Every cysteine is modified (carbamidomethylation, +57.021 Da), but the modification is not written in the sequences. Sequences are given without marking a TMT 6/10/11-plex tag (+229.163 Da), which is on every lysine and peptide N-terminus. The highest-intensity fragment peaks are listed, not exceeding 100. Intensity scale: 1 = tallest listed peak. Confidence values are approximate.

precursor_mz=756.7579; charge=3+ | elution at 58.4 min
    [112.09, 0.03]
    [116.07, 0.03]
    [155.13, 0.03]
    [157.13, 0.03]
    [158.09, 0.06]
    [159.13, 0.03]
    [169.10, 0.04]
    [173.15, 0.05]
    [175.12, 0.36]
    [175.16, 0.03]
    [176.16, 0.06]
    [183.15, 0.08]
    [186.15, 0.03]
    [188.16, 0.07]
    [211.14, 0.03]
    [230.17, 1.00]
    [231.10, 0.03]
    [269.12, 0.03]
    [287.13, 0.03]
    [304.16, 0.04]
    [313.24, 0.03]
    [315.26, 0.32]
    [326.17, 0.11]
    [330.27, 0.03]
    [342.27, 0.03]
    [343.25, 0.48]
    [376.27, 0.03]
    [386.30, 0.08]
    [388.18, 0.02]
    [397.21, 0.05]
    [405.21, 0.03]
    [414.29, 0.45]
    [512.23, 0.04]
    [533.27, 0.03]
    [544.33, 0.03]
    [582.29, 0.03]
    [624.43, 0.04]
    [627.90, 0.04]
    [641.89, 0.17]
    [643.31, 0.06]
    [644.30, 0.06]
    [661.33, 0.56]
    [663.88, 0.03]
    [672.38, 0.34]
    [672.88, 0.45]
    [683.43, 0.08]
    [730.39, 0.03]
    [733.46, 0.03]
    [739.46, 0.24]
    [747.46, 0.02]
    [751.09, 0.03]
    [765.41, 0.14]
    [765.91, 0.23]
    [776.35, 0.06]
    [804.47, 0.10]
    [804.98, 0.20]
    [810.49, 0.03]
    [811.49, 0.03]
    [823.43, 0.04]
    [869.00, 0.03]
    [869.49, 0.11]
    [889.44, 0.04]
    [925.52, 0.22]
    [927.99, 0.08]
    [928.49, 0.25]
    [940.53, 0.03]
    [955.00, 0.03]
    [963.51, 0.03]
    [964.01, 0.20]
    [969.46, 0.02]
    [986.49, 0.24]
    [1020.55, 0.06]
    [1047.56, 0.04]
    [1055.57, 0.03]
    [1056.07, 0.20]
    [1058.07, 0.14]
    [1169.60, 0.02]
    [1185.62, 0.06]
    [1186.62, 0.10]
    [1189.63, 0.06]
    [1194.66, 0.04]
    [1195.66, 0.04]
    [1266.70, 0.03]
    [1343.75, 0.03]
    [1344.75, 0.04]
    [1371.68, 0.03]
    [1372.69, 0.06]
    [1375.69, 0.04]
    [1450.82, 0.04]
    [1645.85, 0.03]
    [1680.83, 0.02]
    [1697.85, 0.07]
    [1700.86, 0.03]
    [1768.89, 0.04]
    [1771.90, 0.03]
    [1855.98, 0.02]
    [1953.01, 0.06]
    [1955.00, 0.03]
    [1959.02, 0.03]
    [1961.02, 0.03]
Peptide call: IAPLDADKPLDQQTER (confidence 99%)
Monoisotopic mass: 2267.2527 Da | Intensity explained: 70% | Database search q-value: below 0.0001 | From protein: IGF-II mRNA-binding protein, isoform L (Imp, M9NF14) | Protein positions: 403-418 | Order not fixed by the main ion series: P3-L4
Labelled peaks: 112.09 R-17 immonium | 158.09 y1-17 | 169.10 internal AP | 175.12 y1 | 183.15 internal PL-28 | 211.14 internal PL | 230.17 cleaved tag | 231.10 internal TE | 287.13 y2-17 | 304.16 y2 | 315.26 a1 | 326.17 internal PLD | 343.25 b1 | 386.30 a2 | 388.18 y3-17 | 397.21 internal APLD | 405.21 y3 | 414.29 b2 | 512.23 internal PLDAD | 533.27 y4 | 544.33 internal ADK | 582.29 internal PLDQQ | 624.43 b4 | 641.89 b8(2+) | 643.31 y5-18 | 644.30 y5-17 | 661.33 y5 | 672.38 y9(2+) | 672.88 y9(2+) iso1 | 683.43 internal DKPL | 739.46 b5 | 765.41 y11(2+) | 765.91 y11(2+) iso1 | 776.35 y6 | 804.47 b11(2+) | 810.49 b6 | 869.49 internal PLDADK | 889.44 y7 | 925.52 b7 | 927.99 y14(2+) | 955.00 y15-17(2+) | 963.51 y15(2+) | 969.46 y8-17 | 986.49 y8 | 1343.75 y9 | 1344.75 y9 iso1

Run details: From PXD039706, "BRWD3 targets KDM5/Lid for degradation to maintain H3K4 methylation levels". The sample was sourced from Drosophila melanogaster. Sample conditions: material: embryos; time: 18-24 h after egg laying; extract: anti-HA immunoprecipitation; mixed conditions: BRWD3-HA IP and Oregon-R control IP, 3 replicates each. Protein digestion was performed with trypsin. The peptide ions were fragmented by HCD; the mass spectrometer was Orbitrap Fusion.